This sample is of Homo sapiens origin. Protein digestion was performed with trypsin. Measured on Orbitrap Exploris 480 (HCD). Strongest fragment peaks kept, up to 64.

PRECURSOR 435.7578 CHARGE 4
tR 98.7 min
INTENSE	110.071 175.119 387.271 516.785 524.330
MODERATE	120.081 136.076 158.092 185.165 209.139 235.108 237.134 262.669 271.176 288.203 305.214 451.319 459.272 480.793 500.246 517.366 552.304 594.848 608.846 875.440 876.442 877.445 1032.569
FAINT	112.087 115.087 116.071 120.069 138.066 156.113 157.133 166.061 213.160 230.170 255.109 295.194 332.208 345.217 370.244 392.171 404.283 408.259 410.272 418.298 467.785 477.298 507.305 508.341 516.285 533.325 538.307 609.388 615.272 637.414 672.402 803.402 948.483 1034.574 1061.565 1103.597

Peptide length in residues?
Length: 12 residues.

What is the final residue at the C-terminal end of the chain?
Arginine, i.e. R.

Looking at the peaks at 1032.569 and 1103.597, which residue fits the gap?
For a gap of 71.028, the match is alanine (A), with residue mass 71.037.

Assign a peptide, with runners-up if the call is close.
[+304.2071]-LDRLDDAIHVLR
Posterior probability: 0.99
Other contenders: none in contention

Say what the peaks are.
y1 175.119
y2 288.203
y3 387.271
y4 524.330
y4(2+) 262.669
y5 637.414
b1 418.298
b2 533.325
b3(2+) 345.217
b5(2+) 459.272
b6 1032.569
b6(2+) 516.785
b7 1103.597
b7(2+) 552.304
b8(2+) 608.846
y1-NH3 158.092
y2-NH3 271.176
y3-NH3 370.244
y4-NH3 507.305
b3-NH3 672.402
int VL-CO 185.165
int HV-CO 209.139
int VL 213.160
int HV 237.134
int DRLD 500.246
Imm-H 110.071
Imm-R-NH3 112.087
intact tag 305.214

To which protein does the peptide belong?
Transcription factor 12 (TCF12, Q99081), residues 404 to 415.

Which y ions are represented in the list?
y1, y2, y3, y4 and y5.

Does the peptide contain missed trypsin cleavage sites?
Cleavage did not occur after R3; the total is 1.

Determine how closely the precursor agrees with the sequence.
We calculate m/z 435.7576, so the error is +0.4 ppm.